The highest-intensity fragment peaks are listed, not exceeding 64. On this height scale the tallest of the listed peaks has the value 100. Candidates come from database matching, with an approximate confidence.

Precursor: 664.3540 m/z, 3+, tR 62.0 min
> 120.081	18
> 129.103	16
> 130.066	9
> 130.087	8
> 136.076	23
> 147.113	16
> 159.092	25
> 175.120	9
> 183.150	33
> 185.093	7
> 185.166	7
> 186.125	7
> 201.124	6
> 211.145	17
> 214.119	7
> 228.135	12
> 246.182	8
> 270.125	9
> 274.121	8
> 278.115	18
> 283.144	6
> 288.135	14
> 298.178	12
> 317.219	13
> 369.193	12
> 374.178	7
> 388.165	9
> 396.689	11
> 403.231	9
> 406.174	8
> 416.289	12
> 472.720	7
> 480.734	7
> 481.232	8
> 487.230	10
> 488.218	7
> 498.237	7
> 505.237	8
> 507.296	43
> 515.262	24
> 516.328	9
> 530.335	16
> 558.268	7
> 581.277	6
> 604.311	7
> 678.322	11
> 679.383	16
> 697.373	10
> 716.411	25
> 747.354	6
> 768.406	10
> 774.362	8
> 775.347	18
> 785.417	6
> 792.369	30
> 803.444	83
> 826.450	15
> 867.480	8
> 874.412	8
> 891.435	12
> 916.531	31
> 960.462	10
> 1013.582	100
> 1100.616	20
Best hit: WTVQYNVSPLSWNVAVK [secure, 99%]
Mods: none
Precursor mass error: +4.5 ppm
Matched intensity: 79%
Source protein: Tyrosine-protein phosphatase non-receptor type 9 (PTPN9, P43378)
Protein's organism: Homo sapiens
Observed mass: 1990.040 Da
Residues whose order the peaks leave open: W1-T2, V3-Q4
Ions assigned: 129.103 (y1-H2O) | 130.087 (y1-NH3) | 136.076 (immonium Y) | 147.113 (y1) | 159.092 (immonium W) | 183.150 (internal PL-CO) | 185.093 (internal SP) | 186.125 (internal NV-CO) | 201.124 (internal TV) | 211.145 (internal PL) | 214.119 (internal NV) | 228.135 (internal VQ) | 246.182 (y2) | 270.125 (b2-H2O) | 274.121 (internal SW) | 278.115 (internal YN) | 288.135 (b2) | 298.178 (internal SPL) | 317.219 (y3) | 369.193 (b3-H2O) | 388.165 (internal SWN) | 406.174 (internal QYN) | 416.289 (y4) | 487.230 (internal SWNV) | 498.237 (b4-NH3) | 507.296 (y9++) | 515.262 (b4) | 530.335 (y5) | 678.322 (b5) | 697.373 (internal PLSWNV) | 716.411 (y6) | 774.362 (b6-H2O) | 775.347 (b6-NH3) | 792.369 (b6) | 803.444 (y7) | 874.412 (b7-NH3) | 891.435 (b7) | 916.531 (y8) | 960.462 (b8-H2O) | 1013.582 (y9) | 1100.616 (y10)

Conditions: The sample comes from Homo sapiens. Digestion enzyme: trypsin. Fragmentation: HCD.